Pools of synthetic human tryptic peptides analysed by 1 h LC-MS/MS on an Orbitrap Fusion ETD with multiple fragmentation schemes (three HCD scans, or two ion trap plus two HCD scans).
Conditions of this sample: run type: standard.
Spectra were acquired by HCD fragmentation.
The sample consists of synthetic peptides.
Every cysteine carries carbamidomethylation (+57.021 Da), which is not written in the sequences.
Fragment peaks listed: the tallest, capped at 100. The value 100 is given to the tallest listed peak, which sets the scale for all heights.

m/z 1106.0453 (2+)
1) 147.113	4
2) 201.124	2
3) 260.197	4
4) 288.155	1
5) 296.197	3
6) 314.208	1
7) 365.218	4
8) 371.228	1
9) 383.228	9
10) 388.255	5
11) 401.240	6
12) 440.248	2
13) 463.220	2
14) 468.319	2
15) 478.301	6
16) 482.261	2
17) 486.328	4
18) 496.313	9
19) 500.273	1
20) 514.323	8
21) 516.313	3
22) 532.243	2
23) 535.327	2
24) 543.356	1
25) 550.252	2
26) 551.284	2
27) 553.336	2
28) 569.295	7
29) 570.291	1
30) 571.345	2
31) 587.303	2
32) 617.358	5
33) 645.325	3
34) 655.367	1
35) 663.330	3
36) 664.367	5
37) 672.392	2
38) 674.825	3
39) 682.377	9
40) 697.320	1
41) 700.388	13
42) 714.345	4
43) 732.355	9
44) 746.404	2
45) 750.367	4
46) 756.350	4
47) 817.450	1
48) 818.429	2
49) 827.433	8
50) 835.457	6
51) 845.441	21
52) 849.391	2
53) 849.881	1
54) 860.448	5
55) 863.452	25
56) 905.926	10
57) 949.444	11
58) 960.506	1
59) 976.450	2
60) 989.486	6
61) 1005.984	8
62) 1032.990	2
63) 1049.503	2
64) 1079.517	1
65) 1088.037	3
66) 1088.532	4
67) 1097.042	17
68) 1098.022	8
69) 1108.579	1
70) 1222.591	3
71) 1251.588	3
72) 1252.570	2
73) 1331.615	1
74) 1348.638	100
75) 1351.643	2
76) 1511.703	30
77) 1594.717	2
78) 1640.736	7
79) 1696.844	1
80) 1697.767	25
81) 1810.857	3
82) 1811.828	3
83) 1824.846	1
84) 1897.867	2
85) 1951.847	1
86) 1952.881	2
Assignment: LSLSLGEYPFDENETQQLK (99%)
Formula: C98H151N23O35; Calculated monoisotopic mass: 2210.0743 Da; Error: +0.8 ppm; Measured neutral mass: 2210.076 Da; Order not shown by the fragments: F10-D11
Peak annotations: y1 = 147.113; y2 = 260.197; y3 = 388.255; y4 = 516.313; y5 = 617.358; y6 = 746.404; y7 = 860.448; y8 = 989.486; y10 = 1251.588; y11 = 1348.638; y11(2+) = 674.825; y12 = 1511.703; y12(2+) = 756.350; y13 = 1640.736; y14 = 1697.767; y14(2+) = 849.391; y15 = 1810.857; y15(2+) = 905.926; y16 = 1897.867; y16(2+) = 949.444; y17(2+) = 1005.984; y18(2+) = 1049.503; b2 = 201.124; b3 = 314.208; b4 = 401.240; b5 = 514.323; b6 = 571.345; b7 = 700.388; b8 = 863.452; b9 = 960.506; b11 = 1222.591; b12 = 1351.643; b14 = 1594.717; y3-NH3 = 371.228; y11-NH3 = 1331.615; b3-H2O = 296.197; b4-H2O = 383.228; b5-H2O = 496.313; b6-H2O = 553.336; b7-H2O = 682.377; b8-H2O = 845.441; a5 = 486.328; a7 = 672.392; a8 = 835.457; precursor-H2O(2+) = 1097.042; int SLS = 288.155; int LGEY = 463.220